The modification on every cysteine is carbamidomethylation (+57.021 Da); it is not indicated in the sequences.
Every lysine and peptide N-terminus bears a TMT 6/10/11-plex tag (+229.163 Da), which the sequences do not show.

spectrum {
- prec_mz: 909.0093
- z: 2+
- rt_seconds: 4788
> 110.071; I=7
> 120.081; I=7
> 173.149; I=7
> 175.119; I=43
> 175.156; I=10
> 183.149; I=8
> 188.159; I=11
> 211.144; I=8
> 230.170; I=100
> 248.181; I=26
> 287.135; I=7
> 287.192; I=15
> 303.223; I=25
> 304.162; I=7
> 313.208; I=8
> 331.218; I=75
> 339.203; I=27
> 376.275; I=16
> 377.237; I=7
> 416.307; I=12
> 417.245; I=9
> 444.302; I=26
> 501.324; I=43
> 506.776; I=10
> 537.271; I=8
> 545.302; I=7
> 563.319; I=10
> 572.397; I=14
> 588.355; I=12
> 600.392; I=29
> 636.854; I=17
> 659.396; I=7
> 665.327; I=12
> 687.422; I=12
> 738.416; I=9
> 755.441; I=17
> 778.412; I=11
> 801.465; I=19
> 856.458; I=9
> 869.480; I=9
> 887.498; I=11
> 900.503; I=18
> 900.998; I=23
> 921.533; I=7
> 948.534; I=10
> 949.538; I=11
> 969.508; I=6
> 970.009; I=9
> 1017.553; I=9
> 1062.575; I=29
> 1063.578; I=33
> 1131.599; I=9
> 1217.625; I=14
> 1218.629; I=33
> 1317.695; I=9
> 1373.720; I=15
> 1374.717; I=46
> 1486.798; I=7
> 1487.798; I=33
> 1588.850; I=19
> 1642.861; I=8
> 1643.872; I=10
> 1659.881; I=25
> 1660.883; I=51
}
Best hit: TIGVSNFNPLQIER
Confidence: 0.99
Modifications: only the fixed ones | Intensity explained: 57% | Organism: Mus musculus | Stretches of unproven order: P9-L10
Explained peaks: 120.081 [immonium F], 175.119 [y1], 230.170 [intact tag], 287.135 [y2-NH3], 303.223 [a1], 304.162 [y2], 331.218 [b1], 339.203 [internal PLQ], 416.307 [a2], 417.245 [y3], 444.302 [b2], 501.324 [b3], 545.302 [y4], 572.397 [a4], 600.392 [b4], 687.422 [b5], 738.416 [y6-NH3], 755.441 [y6], 801.465 [b6], 869.480 [y7], 900.503 [parent-NH3++], 900.998 [parent-NH3++ isotope], 948.534 [b7], 949.538 [b7 isotope], 1062.575 [b8], 1063.578 [b8 isotope], 1217.625 [y10], 1373.720 [y12], 1486.798 [y13]

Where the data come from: Species listed for the study: Homo sapiens and Mus musculus. Conditions of this sample: method: TMT isobaric labelling, high pH reversed-phase fractionation, nanoLC-MS/MS DDA; fraction: fraction 3. Digestion protease: trypsin. The spectra were recorded with HCD fragmentation.